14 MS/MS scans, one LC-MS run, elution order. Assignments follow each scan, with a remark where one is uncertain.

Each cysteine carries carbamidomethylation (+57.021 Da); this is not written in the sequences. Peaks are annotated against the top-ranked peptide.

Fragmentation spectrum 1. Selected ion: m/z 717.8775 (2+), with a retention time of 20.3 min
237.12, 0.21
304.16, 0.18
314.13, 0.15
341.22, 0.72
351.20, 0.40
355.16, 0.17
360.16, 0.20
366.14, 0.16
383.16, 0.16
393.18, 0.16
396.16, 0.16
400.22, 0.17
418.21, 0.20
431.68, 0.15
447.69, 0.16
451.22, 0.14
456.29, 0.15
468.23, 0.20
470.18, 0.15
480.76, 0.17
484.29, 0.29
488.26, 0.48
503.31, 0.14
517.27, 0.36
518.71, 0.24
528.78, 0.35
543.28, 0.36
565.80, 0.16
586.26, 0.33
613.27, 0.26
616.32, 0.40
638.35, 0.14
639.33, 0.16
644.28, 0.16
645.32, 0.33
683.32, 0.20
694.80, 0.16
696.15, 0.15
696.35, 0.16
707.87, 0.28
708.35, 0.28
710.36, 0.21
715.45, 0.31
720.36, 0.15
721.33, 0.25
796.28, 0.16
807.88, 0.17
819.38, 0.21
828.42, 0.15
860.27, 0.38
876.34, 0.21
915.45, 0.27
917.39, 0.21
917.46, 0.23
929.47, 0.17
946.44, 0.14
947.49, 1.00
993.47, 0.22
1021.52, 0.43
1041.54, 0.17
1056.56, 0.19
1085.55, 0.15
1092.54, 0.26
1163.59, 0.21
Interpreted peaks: 947.49: b8; 488.26: y4; 616.32: y5; 351.20: y3; 484.29: b4; 929.47: b8-H2O; 456.29: a4; 638.35: b6-H2O
Best candidate: RVVEATYQHFGK (confidence 90%)

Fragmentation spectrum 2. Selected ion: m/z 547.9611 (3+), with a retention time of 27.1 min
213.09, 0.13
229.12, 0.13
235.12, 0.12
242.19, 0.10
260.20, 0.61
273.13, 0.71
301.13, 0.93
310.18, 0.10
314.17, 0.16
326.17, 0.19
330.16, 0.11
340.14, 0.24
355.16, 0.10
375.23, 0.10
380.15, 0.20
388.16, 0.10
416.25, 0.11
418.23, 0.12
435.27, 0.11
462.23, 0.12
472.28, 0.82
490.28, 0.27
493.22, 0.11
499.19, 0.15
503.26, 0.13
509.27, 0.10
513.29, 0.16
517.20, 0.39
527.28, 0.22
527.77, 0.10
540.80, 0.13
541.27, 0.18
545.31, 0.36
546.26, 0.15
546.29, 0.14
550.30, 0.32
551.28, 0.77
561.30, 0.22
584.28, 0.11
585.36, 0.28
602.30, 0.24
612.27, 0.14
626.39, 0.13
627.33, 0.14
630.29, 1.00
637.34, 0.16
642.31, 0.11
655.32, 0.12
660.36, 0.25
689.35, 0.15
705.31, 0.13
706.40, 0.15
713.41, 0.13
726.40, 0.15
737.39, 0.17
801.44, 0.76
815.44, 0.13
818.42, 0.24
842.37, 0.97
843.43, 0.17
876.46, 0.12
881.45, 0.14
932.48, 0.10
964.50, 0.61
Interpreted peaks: 490.28: b5; 314.17: b6 2+; 726.40: b7; 689.35: y6; 627.33: b6; 235.12: b2
Best candidate: HPGVVHVVQALDENK (confidence 90%)

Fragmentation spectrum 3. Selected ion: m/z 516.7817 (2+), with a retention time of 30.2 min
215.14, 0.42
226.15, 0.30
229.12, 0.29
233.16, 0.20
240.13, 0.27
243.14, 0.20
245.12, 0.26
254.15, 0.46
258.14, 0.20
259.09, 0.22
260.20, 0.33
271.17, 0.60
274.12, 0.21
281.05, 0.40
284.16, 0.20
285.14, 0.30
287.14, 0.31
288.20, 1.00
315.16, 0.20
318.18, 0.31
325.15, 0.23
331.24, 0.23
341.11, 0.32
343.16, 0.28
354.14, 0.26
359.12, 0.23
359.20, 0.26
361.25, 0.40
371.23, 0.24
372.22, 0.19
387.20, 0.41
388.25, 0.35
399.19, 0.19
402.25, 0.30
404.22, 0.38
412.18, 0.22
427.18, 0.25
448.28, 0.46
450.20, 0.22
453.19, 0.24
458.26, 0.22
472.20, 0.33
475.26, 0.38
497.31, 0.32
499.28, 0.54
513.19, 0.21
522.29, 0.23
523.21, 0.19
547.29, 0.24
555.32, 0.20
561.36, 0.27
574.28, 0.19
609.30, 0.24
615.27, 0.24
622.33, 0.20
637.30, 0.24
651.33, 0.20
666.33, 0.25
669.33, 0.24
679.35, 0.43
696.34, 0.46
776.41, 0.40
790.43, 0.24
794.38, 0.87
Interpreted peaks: 448.28: y4; 215.14: a2; 387.20: y7-NH3 2+; 361.25: y3; 260.20: y2; 472.20: b4; 561.36: y5; 790.43: y7; 243.14: b2
Best candidate: IENDLSTLK (confidence 99%)

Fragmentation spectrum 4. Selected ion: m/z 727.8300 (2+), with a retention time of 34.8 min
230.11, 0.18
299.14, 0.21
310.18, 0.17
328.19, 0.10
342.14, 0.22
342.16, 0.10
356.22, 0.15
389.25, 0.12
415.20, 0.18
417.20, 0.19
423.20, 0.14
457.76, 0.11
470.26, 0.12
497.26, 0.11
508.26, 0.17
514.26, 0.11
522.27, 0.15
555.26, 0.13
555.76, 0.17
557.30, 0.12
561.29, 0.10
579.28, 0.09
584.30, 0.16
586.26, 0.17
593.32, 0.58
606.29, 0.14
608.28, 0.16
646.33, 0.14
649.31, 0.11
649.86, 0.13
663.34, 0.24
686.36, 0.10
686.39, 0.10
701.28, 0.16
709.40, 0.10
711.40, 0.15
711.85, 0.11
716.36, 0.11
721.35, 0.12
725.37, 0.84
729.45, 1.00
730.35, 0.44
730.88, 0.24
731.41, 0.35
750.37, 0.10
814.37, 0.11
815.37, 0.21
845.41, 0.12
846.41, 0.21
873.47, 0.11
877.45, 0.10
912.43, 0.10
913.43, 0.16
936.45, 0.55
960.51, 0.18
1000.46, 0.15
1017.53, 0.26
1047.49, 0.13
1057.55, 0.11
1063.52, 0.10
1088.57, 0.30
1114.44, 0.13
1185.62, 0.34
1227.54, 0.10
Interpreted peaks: 342.14: y5-H2O 2+; 299.14: a2; 555.76: y9-H2O 2+; 310.18: y2; 586.26: y4; 701.28: y5; 913.43: y7; 1000.46: y8; 814.37: y6; 750.37: y6-CH4SO
Best candidate: YYQSVIDEM[+15.9949]YK (confidence 90%)

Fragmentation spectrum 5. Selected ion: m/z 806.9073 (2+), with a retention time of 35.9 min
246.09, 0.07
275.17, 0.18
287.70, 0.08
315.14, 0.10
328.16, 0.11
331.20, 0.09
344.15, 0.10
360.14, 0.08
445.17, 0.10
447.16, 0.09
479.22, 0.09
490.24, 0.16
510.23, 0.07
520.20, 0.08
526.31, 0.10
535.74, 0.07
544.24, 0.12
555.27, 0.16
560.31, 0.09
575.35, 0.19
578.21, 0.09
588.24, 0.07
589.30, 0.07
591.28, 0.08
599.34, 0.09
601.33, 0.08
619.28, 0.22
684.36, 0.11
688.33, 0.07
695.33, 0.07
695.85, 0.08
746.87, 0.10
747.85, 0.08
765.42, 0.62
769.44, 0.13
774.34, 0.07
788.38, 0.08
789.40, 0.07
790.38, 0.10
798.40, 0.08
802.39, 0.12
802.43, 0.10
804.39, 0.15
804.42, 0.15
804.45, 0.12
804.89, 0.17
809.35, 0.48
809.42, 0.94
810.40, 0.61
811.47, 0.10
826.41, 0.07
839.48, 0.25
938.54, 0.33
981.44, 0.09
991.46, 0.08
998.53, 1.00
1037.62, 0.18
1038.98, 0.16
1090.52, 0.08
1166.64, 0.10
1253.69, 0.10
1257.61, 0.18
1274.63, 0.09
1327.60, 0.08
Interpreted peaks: 938.54: y8; 839.48: y7; 1037.62: y9; 684.36: y12 2+; 526.31: y4; 1166.64: y10; 1253.69: y11; 447.16: b4; 360.14: b3; 798.40: parent-NH3 2+; 246.09: b2; 774.34: b7
Best candidate: MNNSEVVAEIHTLR (confidence 99%)

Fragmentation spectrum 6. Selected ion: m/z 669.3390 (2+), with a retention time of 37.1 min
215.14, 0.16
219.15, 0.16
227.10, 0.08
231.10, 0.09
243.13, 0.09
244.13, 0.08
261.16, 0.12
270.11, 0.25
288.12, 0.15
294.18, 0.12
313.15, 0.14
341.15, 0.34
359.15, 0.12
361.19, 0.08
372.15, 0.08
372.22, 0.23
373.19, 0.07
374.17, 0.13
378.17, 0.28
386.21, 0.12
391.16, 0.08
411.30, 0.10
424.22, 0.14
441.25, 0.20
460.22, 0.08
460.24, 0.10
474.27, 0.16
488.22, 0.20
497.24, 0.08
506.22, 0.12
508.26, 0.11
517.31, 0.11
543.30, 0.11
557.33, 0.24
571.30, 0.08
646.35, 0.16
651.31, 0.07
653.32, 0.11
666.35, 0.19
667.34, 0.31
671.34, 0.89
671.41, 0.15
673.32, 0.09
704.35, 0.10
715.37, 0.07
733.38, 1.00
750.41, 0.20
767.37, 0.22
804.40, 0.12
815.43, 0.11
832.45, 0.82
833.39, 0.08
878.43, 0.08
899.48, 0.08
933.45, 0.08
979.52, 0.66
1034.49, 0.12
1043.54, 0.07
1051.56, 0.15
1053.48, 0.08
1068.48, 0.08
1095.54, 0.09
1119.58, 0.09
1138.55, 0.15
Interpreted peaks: 733.38: y6; 832.45: y7; 979.52: y8; 341.15: b4-H2O; 270.11: b3-H2O; 488.22: b5-H2O; 646.35: y5; 288.12: b3; 359.15: b4; 506.22: b5; 517.31: y4; 815.43: y7-NH3; 715.37: y6-H2O
Best candidate: ESAAFVSETLQR (confidence 99%)

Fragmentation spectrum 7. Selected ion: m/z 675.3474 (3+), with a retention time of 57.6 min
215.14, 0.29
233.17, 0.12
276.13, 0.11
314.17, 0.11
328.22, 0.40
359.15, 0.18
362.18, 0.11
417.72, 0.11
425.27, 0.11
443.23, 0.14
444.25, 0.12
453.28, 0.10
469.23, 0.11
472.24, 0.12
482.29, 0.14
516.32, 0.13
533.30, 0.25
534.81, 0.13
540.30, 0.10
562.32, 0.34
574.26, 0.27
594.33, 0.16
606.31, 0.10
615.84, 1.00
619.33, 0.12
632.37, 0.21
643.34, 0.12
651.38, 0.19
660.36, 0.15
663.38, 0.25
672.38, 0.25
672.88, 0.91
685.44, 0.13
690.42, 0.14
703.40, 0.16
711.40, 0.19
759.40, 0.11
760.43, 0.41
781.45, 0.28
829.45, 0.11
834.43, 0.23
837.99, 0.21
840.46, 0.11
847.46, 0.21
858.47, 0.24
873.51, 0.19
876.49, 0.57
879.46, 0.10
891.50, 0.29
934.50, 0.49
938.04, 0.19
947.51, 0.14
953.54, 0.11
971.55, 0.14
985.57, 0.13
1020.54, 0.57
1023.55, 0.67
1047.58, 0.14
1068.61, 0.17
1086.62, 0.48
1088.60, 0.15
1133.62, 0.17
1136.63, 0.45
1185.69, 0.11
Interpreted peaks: 934.50: y10; 760.43: y8; 574.26: b6; 533.30: y5; 632.37: y6; 847.46: y9; 703.40: y7; 1047.58: y11; 643.34: y13-H2O 2+; 829.45: y9-H2O
Best candidate: QGMSAVFQQLSSGAVTSGLR (confidence 90%)

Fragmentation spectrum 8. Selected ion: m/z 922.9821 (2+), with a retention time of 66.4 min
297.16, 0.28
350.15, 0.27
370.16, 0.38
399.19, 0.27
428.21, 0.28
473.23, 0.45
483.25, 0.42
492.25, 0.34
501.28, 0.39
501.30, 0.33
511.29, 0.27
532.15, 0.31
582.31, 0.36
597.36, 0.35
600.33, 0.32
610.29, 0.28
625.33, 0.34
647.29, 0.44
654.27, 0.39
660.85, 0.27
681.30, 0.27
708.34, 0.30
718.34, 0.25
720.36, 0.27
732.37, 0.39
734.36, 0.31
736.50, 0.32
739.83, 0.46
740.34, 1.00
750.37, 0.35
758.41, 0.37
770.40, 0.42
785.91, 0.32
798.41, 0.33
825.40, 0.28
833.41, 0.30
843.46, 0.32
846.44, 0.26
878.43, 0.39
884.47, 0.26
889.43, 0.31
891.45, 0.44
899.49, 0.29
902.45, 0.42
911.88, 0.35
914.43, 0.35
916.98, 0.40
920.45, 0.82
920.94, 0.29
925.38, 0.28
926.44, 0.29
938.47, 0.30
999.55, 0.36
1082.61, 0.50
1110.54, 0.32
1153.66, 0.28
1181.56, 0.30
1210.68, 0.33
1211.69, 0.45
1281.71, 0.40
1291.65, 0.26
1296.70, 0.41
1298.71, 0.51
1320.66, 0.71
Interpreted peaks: 1082.61: y10; 1211.69: y12 iso1; 1281.71: y13; 1210.68: y12; 1153.66: y11; 350.15: b2
Best candidate: YWDVAGATVISDLLGHK (confidence 90%)

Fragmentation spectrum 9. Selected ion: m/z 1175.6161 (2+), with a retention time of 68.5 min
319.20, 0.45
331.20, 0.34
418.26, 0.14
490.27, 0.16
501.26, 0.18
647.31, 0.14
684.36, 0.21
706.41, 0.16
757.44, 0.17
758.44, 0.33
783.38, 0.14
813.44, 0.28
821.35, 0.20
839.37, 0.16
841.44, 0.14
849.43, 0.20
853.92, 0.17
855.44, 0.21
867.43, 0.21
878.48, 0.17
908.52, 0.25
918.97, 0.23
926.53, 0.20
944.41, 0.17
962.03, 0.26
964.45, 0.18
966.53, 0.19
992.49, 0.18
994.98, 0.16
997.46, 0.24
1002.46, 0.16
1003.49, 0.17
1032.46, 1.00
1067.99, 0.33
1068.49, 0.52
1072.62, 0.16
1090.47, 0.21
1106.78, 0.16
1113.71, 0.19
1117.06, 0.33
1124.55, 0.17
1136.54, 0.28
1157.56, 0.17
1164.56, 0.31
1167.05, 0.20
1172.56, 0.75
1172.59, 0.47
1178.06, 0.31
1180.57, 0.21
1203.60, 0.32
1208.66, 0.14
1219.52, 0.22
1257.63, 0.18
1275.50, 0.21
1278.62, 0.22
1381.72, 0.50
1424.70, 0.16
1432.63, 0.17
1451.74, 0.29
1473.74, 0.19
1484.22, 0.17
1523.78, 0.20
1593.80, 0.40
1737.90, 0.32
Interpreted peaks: 319.20: y3; 1593.80: b14; 1117.06: y20-H2O 2+; 1737.90: y15; 813.44: b8; 908.52: b9-H2O; 926.53: b9; 757.44: y7; 1424.70: y12; 418.26: y4
Best candidate: VASNQILSLFQDNYPELVATK (confidence 90%)

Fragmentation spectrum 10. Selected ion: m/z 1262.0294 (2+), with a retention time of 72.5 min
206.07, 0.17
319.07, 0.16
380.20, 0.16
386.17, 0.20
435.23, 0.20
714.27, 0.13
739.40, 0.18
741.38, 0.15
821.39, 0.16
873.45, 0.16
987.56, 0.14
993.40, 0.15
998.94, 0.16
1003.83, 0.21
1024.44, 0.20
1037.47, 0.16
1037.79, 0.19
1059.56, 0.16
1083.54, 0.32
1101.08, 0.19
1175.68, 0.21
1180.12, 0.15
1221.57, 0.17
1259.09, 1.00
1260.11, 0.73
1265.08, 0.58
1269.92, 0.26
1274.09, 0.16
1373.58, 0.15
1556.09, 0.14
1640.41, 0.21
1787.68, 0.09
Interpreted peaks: 1037.47: y9; 1787.68: b16
Best candidate: APTFDMDLSDFMDGDEPISYEK (confidence 60%); other (confidence 40%)

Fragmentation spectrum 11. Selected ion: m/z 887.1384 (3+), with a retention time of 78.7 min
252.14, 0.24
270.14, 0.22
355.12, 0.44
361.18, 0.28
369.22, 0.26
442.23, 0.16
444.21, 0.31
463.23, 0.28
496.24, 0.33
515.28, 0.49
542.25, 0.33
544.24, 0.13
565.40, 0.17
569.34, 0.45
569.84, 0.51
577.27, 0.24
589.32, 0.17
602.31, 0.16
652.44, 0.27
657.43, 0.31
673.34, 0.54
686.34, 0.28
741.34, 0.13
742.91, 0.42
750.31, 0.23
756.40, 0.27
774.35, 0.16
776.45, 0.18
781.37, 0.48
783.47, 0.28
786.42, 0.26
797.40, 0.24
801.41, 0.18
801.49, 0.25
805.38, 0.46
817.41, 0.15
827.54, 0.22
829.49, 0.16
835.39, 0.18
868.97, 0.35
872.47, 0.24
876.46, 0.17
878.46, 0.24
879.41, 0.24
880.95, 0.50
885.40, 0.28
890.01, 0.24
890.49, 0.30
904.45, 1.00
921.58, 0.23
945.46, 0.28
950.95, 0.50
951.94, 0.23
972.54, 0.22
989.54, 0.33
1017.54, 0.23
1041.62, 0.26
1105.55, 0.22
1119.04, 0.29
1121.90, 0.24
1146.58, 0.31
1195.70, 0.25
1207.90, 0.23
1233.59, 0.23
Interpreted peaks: 673.34: b6; 569.84: y11 2+; 742.91: y15 2+; 657.43: y6; 1041.62: y10; 786.42: b7; 1195.70: y12
Best candidate: TMLPMVLFQNMSAGPPSSLLQVAVK (confidence 90%)

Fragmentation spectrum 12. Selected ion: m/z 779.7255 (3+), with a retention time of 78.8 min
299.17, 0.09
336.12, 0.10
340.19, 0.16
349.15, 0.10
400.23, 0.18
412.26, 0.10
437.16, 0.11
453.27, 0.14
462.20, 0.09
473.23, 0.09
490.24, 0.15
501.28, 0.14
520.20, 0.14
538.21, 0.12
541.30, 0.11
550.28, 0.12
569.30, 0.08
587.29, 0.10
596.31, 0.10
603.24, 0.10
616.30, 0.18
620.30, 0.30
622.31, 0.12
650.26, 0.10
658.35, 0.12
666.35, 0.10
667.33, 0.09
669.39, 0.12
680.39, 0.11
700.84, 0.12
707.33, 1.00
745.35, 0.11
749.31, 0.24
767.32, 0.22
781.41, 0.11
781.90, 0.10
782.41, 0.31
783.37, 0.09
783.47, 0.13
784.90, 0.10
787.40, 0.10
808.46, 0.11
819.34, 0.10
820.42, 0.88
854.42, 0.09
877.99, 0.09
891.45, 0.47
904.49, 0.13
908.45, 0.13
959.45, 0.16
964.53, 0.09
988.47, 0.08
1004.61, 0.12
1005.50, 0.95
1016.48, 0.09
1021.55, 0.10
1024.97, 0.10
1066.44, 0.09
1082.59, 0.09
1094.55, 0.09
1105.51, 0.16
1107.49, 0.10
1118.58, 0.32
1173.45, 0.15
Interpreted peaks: 707.33: y6; 1005.50: y9; 820.42: y7; 891.45: y8; 1118.58: y10; 620.30: y5; 749.31: b7-H2O; 767.32: b7; 340.19: int. PLE; 959.45: b9-H2O; 520.20: b5-H2O; 453.27: int. PLEL; 538.21: b5; 437.16: b4; 680.39: int. PLELLN; 473.23: y4; 988.47: y9-NH3
Best candidate: DASYTTQPLELLNALSFDNPK (confidence 99%)

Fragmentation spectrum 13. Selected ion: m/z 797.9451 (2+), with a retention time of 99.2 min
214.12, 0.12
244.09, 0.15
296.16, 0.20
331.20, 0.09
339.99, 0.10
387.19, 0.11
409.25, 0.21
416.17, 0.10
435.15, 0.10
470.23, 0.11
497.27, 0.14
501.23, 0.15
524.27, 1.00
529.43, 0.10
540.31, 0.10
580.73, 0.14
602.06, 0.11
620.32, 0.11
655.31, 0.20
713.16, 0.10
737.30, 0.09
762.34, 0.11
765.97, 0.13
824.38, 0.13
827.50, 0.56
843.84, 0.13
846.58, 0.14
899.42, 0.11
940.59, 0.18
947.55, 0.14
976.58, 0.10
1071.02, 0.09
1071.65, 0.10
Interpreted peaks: 524.27: b5; 827.50: y7; 409.25: b4; 296.16: b3; 655.31: b6; 940.59: y8
Best candidate: [-17.0265]-QALLDMLPILTDLR (confidence 90%)

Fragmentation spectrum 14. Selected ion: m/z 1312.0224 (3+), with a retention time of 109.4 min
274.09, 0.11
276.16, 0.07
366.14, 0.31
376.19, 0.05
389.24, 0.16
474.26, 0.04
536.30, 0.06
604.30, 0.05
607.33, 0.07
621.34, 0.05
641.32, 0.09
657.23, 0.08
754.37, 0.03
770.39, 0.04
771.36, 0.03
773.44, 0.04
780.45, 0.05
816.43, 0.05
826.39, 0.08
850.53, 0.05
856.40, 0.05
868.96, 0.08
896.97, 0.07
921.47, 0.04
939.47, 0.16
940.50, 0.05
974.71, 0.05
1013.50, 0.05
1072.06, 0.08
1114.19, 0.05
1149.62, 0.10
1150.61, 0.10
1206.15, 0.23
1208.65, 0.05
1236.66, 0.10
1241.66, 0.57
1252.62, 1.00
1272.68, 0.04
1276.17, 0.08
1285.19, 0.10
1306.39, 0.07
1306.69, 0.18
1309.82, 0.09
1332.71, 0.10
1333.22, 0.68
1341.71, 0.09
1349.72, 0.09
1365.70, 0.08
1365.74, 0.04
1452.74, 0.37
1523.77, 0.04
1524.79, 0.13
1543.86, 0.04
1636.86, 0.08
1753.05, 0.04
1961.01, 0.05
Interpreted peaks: 1252.62: y10; 1452.74: y12; 389.24: y3; 939.47: b9; 1236.66: b12; 1332.71: b13-NH3; 641.32: b6; 1349.72: b13; 826.39: b8; 1365.70: y11; 1636.86: y14; 896.97: y16 2+; 607.33: y5; 276.16: y2; 536.30: y4; 1208.65: a12; 1523.77: y13; 921.47: b9-H2O; 770.39: y6
Best candidate: LPDSDIGQIPTVIFGTVSGMIGVIASLPQEQYAFLEK (confidence 90%)

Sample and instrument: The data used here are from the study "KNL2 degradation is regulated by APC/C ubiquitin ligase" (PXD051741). Taxonomy: Arabidopsis thaliana. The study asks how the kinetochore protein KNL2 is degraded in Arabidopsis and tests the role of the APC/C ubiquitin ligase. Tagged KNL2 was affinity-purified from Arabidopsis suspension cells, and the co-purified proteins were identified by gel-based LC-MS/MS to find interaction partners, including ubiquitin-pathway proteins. Recorded for this sample: extract: IgG bead affinity purification, in-gel tryptic digest. Digestion of the proteins employed trypsin. The mass spectrometer was maXis.